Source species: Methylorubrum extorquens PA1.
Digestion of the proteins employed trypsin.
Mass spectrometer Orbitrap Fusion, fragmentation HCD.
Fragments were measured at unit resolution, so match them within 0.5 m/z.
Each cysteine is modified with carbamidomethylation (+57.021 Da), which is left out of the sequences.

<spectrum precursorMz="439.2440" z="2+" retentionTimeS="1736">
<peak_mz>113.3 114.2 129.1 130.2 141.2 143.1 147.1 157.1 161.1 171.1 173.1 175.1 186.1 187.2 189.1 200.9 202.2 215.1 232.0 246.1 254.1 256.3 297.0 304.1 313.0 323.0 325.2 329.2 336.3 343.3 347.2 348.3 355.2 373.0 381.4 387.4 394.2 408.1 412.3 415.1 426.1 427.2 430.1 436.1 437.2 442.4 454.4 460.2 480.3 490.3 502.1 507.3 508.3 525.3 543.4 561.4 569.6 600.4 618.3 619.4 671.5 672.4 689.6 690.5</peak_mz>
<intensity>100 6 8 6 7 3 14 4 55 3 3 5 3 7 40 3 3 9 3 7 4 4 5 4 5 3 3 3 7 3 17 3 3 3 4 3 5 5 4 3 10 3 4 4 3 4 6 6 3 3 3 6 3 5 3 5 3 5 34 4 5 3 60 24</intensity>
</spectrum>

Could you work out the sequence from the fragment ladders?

For precursor m/z 439.2440 and charge 2+: neutral mass 876.473 Da.

y ions read from the C-terminal end; the starting point is water plus a proton (19.018):
y1 147.1: +128.1 = K/Q
y2 246.1: +99.0 = V
y3 347.2: +101.1 = T
y4 460.2: +113.0 = L/I
y5 561.4: +101.2 = T
y6 618.3: +56.9 = G
y7 689.6: +71.3 = A
Last y ion to MH+: 187.9 = maybe G + M, or S + T; order not shown

So far the sequence reads [187.9]AGTLTV(K/Q), with masses in place of the unread parts. L = Leu or Ile.

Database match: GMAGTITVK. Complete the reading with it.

187.9: GM, 188.062 by calculation
Calculated mass 876.474 Da; observed 876.473 Da.

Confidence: confident, 99%
Ions assigned: 147.1: y(1), 161.1: a(2), 171.1: b(2)-H2O, 189.1: b(2), 232.0: a(3), 246.1: y(2), 329.2: y(3)-H2O, 347.2: y(3), 460.2: y(4), 561.4: y(5), 618.3: y(6), 619.4: y(6) iso1, 689.6: y(7), 690.5: y(7) iso1